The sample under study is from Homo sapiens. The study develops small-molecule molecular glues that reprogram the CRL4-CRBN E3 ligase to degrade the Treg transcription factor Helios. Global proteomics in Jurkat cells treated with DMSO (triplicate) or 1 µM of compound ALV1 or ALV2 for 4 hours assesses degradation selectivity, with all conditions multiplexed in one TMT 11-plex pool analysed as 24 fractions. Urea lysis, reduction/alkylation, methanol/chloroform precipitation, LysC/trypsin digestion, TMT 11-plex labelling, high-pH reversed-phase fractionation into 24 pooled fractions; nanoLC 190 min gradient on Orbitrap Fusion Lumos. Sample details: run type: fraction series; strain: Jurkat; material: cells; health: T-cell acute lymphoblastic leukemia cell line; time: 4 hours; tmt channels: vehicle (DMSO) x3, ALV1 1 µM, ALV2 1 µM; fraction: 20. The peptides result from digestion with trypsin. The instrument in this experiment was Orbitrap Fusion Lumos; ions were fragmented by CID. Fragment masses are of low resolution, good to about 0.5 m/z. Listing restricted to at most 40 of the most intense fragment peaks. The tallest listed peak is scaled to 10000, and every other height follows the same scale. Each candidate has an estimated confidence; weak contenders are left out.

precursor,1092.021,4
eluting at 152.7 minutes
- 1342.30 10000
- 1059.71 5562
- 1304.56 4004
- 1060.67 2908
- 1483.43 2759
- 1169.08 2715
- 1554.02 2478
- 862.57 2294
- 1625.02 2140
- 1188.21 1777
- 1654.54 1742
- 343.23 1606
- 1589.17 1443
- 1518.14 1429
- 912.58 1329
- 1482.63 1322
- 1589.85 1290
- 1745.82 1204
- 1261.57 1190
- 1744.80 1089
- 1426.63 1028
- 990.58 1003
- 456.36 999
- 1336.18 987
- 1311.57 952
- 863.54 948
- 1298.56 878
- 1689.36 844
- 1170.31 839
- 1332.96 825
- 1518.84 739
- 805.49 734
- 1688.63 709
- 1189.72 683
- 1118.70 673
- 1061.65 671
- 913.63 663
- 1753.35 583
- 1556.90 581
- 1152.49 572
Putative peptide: [+229.1629]-EPLDDLFPNDEDDPGQGIQQQHSSAAAAAQQGGYEIPAR 90%
Bonds covered: 11 of 38; Protein: Kinesin light chain 1 (KLC1, Q07866); Protein positions: 174-212; Residues the ladder does not order: E1-L6, P8-E11, P14-A26, G33-I36, P37-R39
Assignments:
  343.23 y3
  805.49 y7
  862.57 y8
  990.58 y9
  1118.70 y10
  1189.72 y11
  1311.57 y26^2+
  1426.63 y28^2+
  912.58 b6
  1059.71 b7
  1744.80 b13
  1518.14 b26^2+
  1589.17 b28^2+
  1688.63 b30^2+
  456.36 y4 or b2
  863.54 y8 M+1
  913.63 b6 M+1
  1060.67 b7 M+1
  1745.82 b13 M+1